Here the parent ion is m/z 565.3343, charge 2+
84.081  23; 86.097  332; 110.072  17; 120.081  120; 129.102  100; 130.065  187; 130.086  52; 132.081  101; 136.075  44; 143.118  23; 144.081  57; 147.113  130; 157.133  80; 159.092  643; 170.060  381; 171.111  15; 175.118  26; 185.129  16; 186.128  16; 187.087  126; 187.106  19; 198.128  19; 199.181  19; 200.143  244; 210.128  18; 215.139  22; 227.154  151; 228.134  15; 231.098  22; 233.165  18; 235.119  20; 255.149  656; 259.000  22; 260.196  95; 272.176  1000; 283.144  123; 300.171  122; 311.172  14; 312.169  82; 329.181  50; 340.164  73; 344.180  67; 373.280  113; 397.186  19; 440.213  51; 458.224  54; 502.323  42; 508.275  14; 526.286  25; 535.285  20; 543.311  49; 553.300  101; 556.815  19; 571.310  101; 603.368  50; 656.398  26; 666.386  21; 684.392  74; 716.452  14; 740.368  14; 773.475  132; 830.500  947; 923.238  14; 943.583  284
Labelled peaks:
147.113: y1
260.196: y2
373.280: y3
502.323: y4
603.368: y5
716.452: y6
773.475: y7
830.500: y8
943.583: y9
300.171: b2
129.102: y1-H2O
130.086: y1-NH3
272.176: a2
556.815: precursor-NH3^2
143.118: int(LG-CO)
171.111: int(LG)
215.139: int(LT)
228.134: int(LGG)
231.098: int(TE)
329.181: int(GGLT)
344.180: int(LTE)
84.081: K-NH3 immonium
86.097: L/I immonium
159.092: W immonium
Best match: WLGGLTELLK (secure)
PTMs: none | Formula: C54H88N12O14 | Monoisotopic mass: 1128.6543 Da | Explained intensity: 57% | Backbone bonds with an ion: 9 of 9 | Neutral mass: 1128.654 Da | Peptide ends: one end was not made by the enzyme | Residues whose order the peaks leave open: none

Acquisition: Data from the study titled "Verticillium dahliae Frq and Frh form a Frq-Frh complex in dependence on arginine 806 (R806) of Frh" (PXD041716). In terms of species, the sample is from Verticillium dahliae JR2. Proteins were digested with trypsin. What were the spectra measured on? Q Exactive HF. Note that fragments of known charge are reported as if singly charged.